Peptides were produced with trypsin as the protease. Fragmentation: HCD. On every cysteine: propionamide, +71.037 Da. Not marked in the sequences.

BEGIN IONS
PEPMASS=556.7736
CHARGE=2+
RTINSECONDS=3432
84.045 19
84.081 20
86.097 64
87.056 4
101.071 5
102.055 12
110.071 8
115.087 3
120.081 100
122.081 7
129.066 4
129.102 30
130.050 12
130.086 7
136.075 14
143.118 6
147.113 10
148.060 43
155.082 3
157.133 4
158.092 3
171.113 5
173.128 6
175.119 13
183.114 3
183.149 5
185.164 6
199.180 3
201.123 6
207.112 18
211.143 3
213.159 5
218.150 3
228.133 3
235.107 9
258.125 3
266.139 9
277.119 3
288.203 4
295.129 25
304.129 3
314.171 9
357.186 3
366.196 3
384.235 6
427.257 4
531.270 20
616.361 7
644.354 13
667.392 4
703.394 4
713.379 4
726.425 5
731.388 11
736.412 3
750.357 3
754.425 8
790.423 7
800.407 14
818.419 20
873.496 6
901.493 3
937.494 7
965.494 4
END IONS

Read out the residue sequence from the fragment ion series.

The neutral mass is 1111.533 Da for the 2+ precursor at m/z 556.7736.

b ladder from the N-terminus, baseline proton = 1.007:
b(n) 384.235: +383.228 = a gap that this step does not resolve
b(n) 531.270: +147.035 = M(+15.99)
b(n) 644.354: +113.084 = L/I
b(n) 731.388: +87.034 = S
b(n) 818.419: +87.031 = S
b(n) 965.494: +147.075 = F
The last b ion falls 129.04 short of MH+ minus water, which corresponds to E

The steps fix [383.228]M[+15.9949]LSSFE, where a mass stands for residues that they leave open. Any L could be I.

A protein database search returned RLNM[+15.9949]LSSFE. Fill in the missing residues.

Gap 383.228 -> RLN (383.228)
The peptide's calculated mass is 1111.533 Da.

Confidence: 99%
Annotation:
m/z 120.081: Imm-F
m/z 86.097: Imm-L/I
m/z 148.060: y1
m/z 295.129: y2
m/z 531.270: b4
m/z 818.419: b7
m/z 84.045: Imm-E-H2O
m/z 207.112: internal-SF-CO
m/z 800.407: b7-H2O
m/z 644.354: b5
m/z 130.050: y1-H2O
m/z 102.055: Imm-E
m/z 731.388: b6
m/z 266.139: b4++
m/z 314.171: b5-NH3++
m/z 235.107: internal-SF
m/z 754.425: b7-CH4SO
m/z 790.423: a7
m/z 616.361: a5
m/z 937.494: a8
m/z 173.128: internal-LS-CO
m/z 201.123: internal-LS
m/z 384.235: b3
m/z 713.379: b6-H2O
m/z 667.392: b6-CH4SO
m/z 87.056: Imm-N
m/z 703.394: a6
m/z 965.494: b8
m/z 183.114: internal-LS-H2O
m/z 901.493: b8-CH4SO
m/z 228.133: internal-LN
m/z 366.196: b6++
m/z 277.119: y2-H2O